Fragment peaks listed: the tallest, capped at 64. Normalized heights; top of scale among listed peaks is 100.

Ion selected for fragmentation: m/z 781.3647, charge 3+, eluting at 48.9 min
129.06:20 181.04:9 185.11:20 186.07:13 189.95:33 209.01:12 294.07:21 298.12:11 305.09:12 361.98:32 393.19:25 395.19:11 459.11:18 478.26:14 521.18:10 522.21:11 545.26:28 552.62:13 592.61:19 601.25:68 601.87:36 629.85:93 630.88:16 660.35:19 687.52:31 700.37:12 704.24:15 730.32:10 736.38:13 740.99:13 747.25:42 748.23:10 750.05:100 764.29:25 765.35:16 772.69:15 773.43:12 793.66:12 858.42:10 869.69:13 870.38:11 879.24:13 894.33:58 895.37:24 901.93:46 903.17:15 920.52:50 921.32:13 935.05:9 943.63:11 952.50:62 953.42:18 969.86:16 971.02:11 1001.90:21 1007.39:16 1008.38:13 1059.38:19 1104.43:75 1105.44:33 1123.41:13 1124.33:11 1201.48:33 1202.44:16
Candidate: EPIVTSEDYGKDEDSAQAM[Oxidation]LK, 99%
Mods: oxidation on M19 | Theoretical neutral mass: 2341.0631 Da | Precursor mass error: +3.9 ppm | Explained intensity: 20% | Cleavages seen: 9 of 20 | Taxon: Exaiptasia diaphana
Fragment matches: 129.06 -> y1-H2O, 209.01 -> b2-H2O, 478.26 -> y4, 522.21 -> b5-H2O, 660.35 -> y6-NH3, 736.38 -> y13(2+), 764.29 -> y7, 765.35 -> y7 isotope, 858.42 -> y15(2+), 879.24 -> y8, 901.93 -> y16(2+), 952.50 -> y17(2+), 1001.90 -> y18(2+), 1123.41 -> y10, 1124.33 -> y10 isotope

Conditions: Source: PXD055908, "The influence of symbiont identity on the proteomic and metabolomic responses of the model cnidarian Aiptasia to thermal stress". The sample is from Exaiptasia diaphana. Conditions of this sample: material: host tissue fraction (symbionts removed). The proteins underwent trypsin digestion. Fragmentation: HCD; instrument: Orbitrap Fusion Lumos. Fragments were measured at unit resolution, so match them within 0.5 m/z.